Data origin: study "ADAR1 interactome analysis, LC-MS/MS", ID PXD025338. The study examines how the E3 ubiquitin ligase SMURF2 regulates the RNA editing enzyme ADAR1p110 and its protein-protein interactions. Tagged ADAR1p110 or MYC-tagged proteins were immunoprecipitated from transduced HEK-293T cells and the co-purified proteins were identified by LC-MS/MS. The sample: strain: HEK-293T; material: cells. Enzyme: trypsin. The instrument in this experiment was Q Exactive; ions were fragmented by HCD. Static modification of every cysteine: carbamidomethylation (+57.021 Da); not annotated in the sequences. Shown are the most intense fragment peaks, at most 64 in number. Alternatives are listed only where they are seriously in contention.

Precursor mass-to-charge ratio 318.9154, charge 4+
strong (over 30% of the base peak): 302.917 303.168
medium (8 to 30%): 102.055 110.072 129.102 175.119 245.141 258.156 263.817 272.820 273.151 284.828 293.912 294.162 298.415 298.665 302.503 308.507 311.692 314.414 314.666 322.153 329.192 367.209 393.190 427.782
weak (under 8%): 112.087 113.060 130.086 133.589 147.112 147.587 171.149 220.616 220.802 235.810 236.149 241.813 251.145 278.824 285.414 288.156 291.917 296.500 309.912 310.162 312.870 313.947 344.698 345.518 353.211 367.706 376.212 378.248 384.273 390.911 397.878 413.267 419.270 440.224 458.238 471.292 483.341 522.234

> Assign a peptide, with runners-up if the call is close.
HRISKEEAM[Oxidation]R (0.90)

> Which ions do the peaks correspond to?
102.055: imm E
110.072: imm H
112.087: imm R-NH3
147.587: b2++
175.119: y1
251.145: b6+++
258.156: y2-CH4SO
294.162: b2
302.917: p-CH4SO++++
303.168: p-CH4SO++++ M+1
311.692: b5++
314.414: p-H2O++++
314.666: p-NH3++++
322.153: y2
329.192: y3-CH4SO
367.209: b6-H2O++
367.706: b6-NH3++
376.212: b6++
393.190: y3
458.238: y4-CH4SO
522.234: y4

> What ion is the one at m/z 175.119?
The annotation at m/z 175.119 is y1, which stands for the last residue (R), charge 1+.